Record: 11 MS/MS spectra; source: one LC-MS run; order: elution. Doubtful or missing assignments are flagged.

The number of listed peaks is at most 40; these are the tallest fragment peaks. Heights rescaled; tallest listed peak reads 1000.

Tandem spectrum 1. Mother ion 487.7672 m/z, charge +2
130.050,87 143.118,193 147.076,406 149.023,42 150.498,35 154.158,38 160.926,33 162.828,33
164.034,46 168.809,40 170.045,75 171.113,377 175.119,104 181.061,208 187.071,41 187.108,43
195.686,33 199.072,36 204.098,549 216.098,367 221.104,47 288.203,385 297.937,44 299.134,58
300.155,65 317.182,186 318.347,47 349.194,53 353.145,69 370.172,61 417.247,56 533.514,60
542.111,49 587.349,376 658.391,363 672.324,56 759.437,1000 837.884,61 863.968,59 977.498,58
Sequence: SQTAVAELR
Estimated confidence: very strong, 99%
Other contenders: none in contention
Mods: none; Calculated monoisotopic mass: 973.5193 Da; Explained intensity: 58%; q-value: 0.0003
Interpreted peaks: 175.12 = y1 | 288.20 = y2 | 417.25 = y3 | 587.35 = y5 | 658.39 = y6 | 759.44 = y7 | 216.10 = b2 | 199.07 = b2-NH3 | 299.13 = b3-H2O | 370.17 = b4-H2O | 143.12 = AV-CO internal | 171.11 = AV internal | 300.16 = VAE internal

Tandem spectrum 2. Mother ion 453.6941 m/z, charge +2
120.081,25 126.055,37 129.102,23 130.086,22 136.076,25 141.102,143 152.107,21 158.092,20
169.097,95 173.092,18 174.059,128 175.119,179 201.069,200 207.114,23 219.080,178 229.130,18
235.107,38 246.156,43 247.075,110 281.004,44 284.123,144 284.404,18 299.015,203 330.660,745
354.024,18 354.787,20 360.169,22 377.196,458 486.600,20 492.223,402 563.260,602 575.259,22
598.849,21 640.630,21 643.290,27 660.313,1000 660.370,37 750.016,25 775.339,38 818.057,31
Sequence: MDPADMAR
Estimated confidence: very strong, 99%
Other contenders: none in contention
Mods: none; Calculated monoisotopic mass: 905.3735 Da; Explained intensity: 80%; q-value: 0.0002
Interpreted peaks: 175.12 = y1 | 246.16 = y2 | 377.20 = y3 | 492.22 = y4 | 563.26 = y5 | 660.31 = y6 | 330.66 = y6(2+) | 775.34 = y7 | 247.08 = b2 | 158.09 = y1-NH3 | 229.13 = y2-NH3 | 360.17 = y3-NH3 | 643.29 = y6-NH3 | 219.08 = a2 | 141.10 = PA-CO internal | 169.10 = PA internal | 284.12 = DPA internal

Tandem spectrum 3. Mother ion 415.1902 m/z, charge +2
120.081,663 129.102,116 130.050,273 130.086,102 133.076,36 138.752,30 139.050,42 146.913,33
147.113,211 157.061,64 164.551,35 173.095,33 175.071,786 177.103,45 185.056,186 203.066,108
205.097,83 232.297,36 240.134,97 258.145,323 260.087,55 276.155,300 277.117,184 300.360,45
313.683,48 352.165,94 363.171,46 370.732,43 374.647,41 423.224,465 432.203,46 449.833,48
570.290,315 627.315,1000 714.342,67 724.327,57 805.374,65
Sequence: DSGFFEK
Estimated confidence: very strong, 99%
Other contenders: none in contention
Mods: none; Calculated monoisotopic mass: 828.3654 Da; Explained intensity: 82%; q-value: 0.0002
Interpreted peaks: 147.11 = y1 | 276.16 = y2 | 423.22 = y3 | 570.29 = y4 | 627.32 = y5 | 714.34 = y6 | 203.07 = b2 | 260.09 = b3 | 129.10 = y1-H2O | 130.09 = y1-NH3 | 258.15 = y2-H2O | 185.06 = b2-H2O | 175.07 = a2 | 177.10 = GF-CO internal | 205.10 = GF internal | 277.12 = FE internal | 352.17 = GFF internal | 120.08 = F immonium

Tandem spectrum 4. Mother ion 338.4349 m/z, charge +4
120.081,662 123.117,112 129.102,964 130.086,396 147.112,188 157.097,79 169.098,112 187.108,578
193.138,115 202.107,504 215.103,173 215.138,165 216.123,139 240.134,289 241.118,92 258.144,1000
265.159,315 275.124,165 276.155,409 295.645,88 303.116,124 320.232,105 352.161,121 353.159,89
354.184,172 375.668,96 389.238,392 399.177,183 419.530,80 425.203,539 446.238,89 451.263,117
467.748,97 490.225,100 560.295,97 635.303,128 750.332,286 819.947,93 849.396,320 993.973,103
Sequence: VDVHHFNLLEK
Estimated confidence: very strong, 99%
Other contenders: none in contention
Mods: none; Calculated monoisotopic mass: 1349.7092 Da; Explained intensity: 63%; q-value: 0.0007
Interpreted peaks: 147.11 = y1 | 276.16 = y2 | 389.24 = y3 | 215.10 = b2 | 849.40 = b7 | 425.20 = b7(2+) | 129.10 = y1-H2O | 130.09 = y1-NH3 | 258.14 = y2-H2O | 560.30 = y9-NH3(2+) | 187.11 = a2 | 275.12 = HH internal | 352.16 = DVH internal | 399.18 = HFN internal | 120.08 = F immonium

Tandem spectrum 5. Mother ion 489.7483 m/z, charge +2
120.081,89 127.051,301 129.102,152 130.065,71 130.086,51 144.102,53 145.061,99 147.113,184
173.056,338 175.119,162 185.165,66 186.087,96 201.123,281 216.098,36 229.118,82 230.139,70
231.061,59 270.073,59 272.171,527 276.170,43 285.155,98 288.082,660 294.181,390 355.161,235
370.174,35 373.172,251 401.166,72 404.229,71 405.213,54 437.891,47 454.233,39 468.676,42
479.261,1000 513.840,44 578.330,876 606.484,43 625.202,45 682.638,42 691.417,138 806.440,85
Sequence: GDDLVGQFK
Estimated confidence: very strong, 99%
Other contenders: none in contention
Mods: none; Calculated monoisotopic mass: 977.4818 Da; Explained intensity: 74%; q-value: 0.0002
Interpreted peaks: 147.11 = y1 | 294.18 = y2 | 479.26 = y4 | 578.33 = y5 | 691.42 = y6 | 806.44 = y7 | 173.06 = b2 | 288.08 = b3 | 401.17 = b4 | 129.10 = y1-H2O | 130.09 = y1-NH3 | 276.17 = y2-H2O | 404.23 = y3-H2O | 405.21 = y3-NH3 | 270.07 = b3-H2O | 145.06 = a2 | 373.17 = a4 | 186.09 = GQ internal | 201.12 = DL-CO internal | 229.12 = DL internal | 231.06 = DD internal | 285.16 = VGQ internal | 120.08 = F immonium

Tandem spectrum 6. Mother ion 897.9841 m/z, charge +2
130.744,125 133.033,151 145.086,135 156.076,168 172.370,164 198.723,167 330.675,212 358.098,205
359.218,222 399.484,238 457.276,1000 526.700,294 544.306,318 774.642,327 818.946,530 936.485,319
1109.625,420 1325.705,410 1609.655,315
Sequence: SAPLTSEHLTLTSPAAAK
Estimated confidence: strong, 90%
Other contenders: none in contention
Mods: none; Calculated monoisotopic mass: 1793.9523 Da; Explained intensity: 52%; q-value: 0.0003
Interpreted peaks: 457.28 = y5 | 544.31 = y6 | 1109.63 = y11 | 1325.71 = y13 | 818.95 = y16(2+) | 936.49 = b9

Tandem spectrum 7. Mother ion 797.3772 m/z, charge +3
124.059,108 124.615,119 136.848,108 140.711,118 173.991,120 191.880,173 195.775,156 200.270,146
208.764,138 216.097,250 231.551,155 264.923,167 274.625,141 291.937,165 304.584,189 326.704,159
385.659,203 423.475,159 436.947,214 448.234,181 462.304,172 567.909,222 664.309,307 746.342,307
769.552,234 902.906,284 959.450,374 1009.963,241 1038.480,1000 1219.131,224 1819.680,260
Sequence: NTVGTLQADFRAEHADMAESAR
Estimated confidence: strong, 90%
Other contenders: none in contention
Mods: none; Calculated monoisotopic mass: 2389.1081 Da; Explained intensity: 36%; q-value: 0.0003
Interpreted peaks: 664.31 = y6 | 902.91 = y16(2+) | 959.45 = y17(2+) | 1009.96 = y18(2+) | 1038.48 = y19(2+) | 216.10 = b2

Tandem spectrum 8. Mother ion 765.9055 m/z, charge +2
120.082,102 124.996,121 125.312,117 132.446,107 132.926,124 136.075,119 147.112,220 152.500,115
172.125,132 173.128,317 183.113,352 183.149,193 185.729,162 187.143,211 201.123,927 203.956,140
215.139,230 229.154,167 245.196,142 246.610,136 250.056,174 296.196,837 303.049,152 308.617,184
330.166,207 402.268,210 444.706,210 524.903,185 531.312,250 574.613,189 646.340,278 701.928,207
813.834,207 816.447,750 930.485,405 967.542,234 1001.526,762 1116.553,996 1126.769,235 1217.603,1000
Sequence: VTLTDANGLDEAALK
Estimated confidence: very strong, 99%
Other contenders: none in contention
Mods: none; Calculated monoisotopic mass: 1529.7937 Da; Explained intensity: 67%; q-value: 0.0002
Interpreted peaks: 147.11 = y1 | 402.27 = y4 | 531.31 = y5 | 646.34 = y6 | 816.45 = y8 | 930.49 = y9 | 1001.53 = y10 | 1116.55 = y11 | 1217.60 = y12 | 201.12 = b2 | 183.11 = b2-H2O | 296.20 = b3-H2O | 173.13 = a2 | 187.14 = TL-CO internal | 215.14 = TL internal | 330.17 = LTD internal

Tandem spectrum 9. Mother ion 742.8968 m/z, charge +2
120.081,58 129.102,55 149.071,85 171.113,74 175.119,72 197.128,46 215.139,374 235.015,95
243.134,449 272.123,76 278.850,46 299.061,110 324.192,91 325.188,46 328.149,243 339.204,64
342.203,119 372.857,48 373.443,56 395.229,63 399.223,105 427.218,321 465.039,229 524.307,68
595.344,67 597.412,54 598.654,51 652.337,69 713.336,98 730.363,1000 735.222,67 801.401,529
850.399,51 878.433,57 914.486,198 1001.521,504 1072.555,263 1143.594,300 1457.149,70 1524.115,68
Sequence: ELVAASLAPGNTWR
Estimated confidence: very strong, 99%
Other contenders: none in contention
Mods: none; Calculated monoisotopic mass: 1483.7783 Da; Explained intensity: 65%; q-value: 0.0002
Interpreted peaks: 175.12 = y1 | 730.36 = y6 | 801.40 = y7 | 914.49 = y8 | 1001.52 = y9 | 1072.56 = y10 | 1143.59 = y11 | 243.13 = b2 | 342.20 = b3 | 713.34 = y6-NH3 | 324.19 = b3-H2O | 395.23 = b4-H2O | 215.14 = a2 | 171.11 = VA internal | 339.20 = LAPG internal

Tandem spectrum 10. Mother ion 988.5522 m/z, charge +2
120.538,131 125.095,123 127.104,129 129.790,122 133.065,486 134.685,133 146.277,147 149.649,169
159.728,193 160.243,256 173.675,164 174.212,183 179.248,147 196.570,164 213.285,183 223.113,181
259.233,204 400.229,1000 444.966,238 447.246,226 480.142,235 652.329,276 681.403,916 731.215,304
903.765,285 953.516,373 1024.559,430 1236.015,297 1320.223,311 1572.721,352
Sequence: VLQAQVEALASGQPLAPGAR
Estimated confidence: weak, 60%
Other contenders: other, weak, 40%
Interpreted peaks: 400.23 = y4 | 681.40 = y7 | 953.52 = y10 | 1024.56 = y11

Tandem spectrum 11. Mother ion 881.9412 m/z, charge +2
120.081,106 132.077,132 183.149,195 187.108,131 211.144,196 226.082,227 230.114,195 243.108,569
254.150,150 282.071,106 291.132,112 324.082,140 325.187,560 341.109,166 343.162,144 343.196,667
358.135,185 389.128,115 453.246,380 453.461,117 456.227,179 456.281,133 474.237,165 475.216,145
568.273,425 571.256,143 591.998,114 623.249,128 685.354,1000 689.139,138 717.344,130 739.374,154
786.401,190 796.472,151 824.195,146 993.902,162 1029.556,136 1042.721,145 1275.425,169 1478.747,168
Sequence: ISAALMNFETPINQDV
Estimated confidence: strong, 90%
Other contenders: none in contention
Mods: none; Calculated monoisotopic mass: 1761.8607 Da; Explained intensity: 49%; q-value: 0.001
Interpreted peaks: 475.22 = y4 | 685.35 = y6 | 786.40 = y7 | 343.20 = b4 | 456.28 = b5 | 343.16 = y3-H2O | 254.15 = b3-H2O | 325.19 = b4-H2O | 230.11 = SAA internal | 358.14 = NQD internal | 453.25 = PINQ internal | 568.27 = PINQD internal | 120.08 = F immonium

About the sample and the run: The sample was obtained from Candidatus Thiodictyon syntrophicum str. Cad16. Recorded for this sample: strain: Cad16T; genome: GCA_002813775.1; material: cells from in situ dialysis bag culture; medium: autotrophic Pfennig's medium II; setting: Lake Cadagno chemocline, in situ. The digest was prepared with trypsin. Instrument used: Q Exactive. Fragmentation used: HCD.